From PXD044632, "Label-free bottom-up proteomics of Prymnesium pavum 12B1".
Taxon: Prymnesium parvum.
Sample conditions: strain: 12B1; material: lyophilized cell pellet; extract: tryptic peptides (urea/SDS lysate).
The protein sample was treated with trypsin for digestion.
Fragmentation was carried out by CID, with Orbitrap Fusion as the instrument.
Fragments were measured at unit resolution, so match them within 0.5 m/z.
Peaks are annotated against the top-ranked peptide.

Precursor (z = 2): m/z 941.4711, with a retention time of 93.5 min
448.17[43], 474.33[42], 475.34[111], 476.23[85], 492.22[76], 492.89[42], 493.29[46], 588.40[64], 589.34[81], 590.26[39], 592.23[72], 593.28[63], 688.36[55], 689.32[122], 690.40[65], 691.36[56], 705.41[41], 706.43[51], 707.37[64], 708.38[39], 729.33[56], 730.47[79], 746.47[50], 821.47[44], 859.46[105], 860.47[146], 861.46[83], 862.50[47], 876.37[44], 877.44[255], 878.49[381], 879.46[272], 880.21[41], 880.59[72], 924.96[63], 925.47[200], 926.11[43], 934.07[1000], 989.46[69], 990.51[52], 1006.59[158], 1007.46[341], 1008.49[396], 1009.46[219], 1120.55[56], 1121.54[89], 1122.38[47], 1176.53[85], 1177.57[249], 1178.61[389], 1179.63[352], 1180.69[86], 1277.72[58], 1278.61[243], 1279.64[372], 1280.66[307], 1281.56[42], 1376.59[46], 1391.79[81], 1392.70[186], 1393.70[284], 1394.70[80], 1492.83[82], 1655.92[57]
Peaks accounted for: 592.23 -> y6, 705.41 -> y7, 877.44 -> y9, 1006.59 -> y10, 1176.53 -> y12, 1277.72 -> y13, 492.22 -> b4, 706.43 -> b6, 876.37 -> b8, 1177.57 -> b11, 1391.79 -> b13, 1492.83 -> b14, 860.47 -> y9-NH3, 989.46 -> y10-NH3, 475.34 -> b4-NH3, 588.40 -> b5-NH3, 689.32 -> b6-NH3, 746.47 -> b7-NH3, 859.46 -> b8-NH3 or y9-H2O, 690.40 -> b6-NH3 isotope, 861.46 -> y9-NH3 isotope, 990.51 -> y10-NH3 isotope
Shortlist: {"QTYVLTGIEGDLTTEGGK": "99%"}
Mods: none | Molecular formula: C81H132N20O31 | Bond coverage: 9 of 17 | Protein's organism: Prymnesium parvum | Precursor neutral mass: 1880.928 Da | Order taken from the database: Q1-V4, G7-I8, G10-D11, E15-K18